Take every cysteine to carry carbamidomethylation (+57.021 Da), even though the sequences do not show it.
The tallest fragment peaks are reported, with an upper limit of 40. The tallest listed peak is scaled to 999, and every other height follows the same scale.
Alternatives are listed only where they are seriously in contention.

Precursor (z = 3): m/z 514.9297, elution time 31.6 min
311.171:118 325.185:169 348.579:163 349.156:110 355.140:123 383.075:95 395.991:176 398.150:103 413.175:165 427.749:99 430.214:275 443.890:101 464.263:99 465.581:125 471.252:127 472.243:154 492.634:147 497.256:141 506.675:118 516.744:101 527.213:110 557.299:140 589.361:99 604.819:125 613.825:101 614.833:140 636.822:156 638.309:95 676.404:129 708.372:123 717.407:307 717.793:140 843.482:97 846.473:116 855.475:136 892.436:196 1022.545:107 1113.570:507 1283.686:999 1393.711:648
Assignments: y5 = 589.361, y7 = 717.407, y8^2 = 427.749, y10 = 1113.570, y10^2 = 557.299, y11^2 = 613.825, y12 = 1283.686, y13^3 = 471.252, b4 = 430.214, y11-H2O^2 = 604.819, y13-H2O = 1393.711
Call: MQGLMQHGALTLDK
Estimated probability: 90%
PTMs: none
Formula: C65H111N19O20S2
Bond coverage: 7 of 13
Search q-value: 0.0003
Species: Caulobacter vibrioides

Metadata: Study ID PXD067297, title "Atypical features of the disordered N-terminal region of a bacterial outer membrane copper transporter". Biological source: Caulobacter vibrioides NA1000. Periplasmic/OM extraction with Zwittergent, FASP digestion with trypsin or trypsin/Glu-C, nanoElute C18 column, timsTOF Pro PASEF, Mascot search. The sample: strain: NA1000; medium: PYE. The sample was digested using trypsin. Instrument used: timsTOF Pro.